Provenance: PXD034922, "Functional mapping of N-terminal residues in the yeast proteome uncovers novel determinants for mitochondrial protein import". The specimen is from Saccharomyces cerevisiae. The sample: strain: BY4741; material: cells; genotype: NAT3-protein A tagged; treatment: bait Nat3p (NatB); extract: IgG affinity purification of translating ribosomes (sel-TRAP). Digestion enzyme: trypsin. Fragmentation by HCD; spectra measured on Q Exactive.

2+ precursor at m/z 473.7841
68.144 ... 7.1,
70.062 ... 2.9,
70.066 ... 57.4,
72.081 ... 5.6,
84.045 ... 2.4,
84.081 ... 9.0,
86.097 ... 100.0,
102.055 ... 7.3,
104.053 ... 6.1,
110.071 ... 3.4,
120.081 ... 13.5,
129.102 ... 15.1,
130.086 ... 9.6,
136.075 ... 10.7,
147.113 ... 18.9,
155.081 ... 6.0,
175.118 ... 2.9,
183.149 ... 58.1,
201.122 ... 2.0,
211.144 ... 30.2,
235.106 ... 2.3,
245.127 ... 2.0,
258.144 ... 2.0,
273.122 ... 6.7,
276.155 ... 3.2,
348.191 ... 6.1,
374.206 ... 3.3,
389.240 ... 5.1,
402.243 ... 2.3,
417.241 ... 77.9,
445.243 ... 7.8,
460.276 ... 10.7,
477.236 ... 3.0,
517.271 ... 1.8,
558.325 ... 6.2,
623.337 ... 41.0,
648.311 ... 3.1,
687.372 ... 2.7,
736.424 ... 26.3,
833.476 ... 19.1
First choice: LPLYALEK
Conf.: near certain, 99%
Other candidates: none
Molecular formula: C46H75N9O12
Mass error: +0.1 ppm
Intensity explained: 89%
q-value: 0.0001
From protein: 3-hydroxy-3-methylglutaryl-coenzyme A reductase 1 (HMG1, P12683)
Taxon: Saccharomyces cerevisiae
Precursor neutral mass: 945.554 Da
Annotation: P immonium = 70.07, E-H2O immonium = 84.05, K-NH3 immonium = 84.08, L/I immonium = 86.10, E immonium = 102.06, y1-H2O = 129.10, y1-NH3 = 130.09, Y immonium = 136.08, y1 = 147.11, a2 = 183.15, b2 = 211.14, YA internal = 235.11, y2-H2O = 258.14, y2 = 276.16, LYA internal = 348.19, PLY internal = 374.21, y3 = 389.24, y7++ = 417.24, PLYA internal = 445.24, y4 = 460.28, YALE internal = 477.24, b5 = 558.33, y5 = 623.34, PLYALE internal = 687.37, y6 = 736.42, y7 = 833.48